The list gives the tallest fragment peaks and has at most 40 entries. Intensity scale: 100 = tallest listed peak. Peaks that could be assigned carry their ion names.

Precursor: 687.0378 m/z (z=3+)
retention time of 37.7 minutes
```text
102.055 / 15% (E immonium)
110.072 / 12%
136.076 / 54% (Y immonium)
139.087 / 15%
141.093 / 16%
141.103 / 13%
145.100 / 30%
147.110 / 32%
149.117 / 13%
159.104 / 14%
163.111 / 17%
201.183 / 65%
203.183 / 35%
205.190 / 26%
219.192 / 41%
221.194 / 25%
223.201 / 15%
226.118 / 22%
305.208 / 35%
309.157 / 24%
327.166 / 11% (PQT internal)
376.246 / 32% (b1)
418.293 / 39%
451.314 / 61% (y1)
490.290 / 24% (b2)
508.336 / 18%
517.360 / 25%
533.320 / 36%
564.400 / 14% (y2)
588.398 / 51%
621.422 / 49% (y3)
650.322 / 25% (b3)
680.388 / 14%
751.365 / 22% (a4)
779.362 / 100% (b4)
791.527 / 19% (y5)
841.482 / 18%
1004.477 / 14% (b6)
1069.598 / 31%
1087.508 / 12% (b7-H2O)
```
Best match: (itraq8)-ANC(cam)EPQTYGIGLK(itraq8)
Confidence: 0.99
Alternative assignments: none found
Modifications: an iTRAQ 8-plex tag on the N-terminus, carbamidomethylation on C3 and an iTRAQ 8-plex tag on K13
Calculated monoisotopic mass: 2058.1029 Da
Precursor error: -5.5 ppm
Explained intensity: 40%
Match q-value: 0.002
Neutral mass: 2058.092 Da
Order not shown by the fragments: P5-Q6, T7-Y8, G9-I10

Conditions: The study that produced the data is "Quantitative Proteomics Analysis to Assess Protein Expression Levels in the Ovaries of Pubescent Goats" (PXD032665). The sample is from Capra hircus. Sample details: strain: Anhui white goat; material: ovary; itraq mix: prepubertal and pubertal ovaries. Peptides were produced with trypsin as the protease. The instrument used was Q Exactive HF.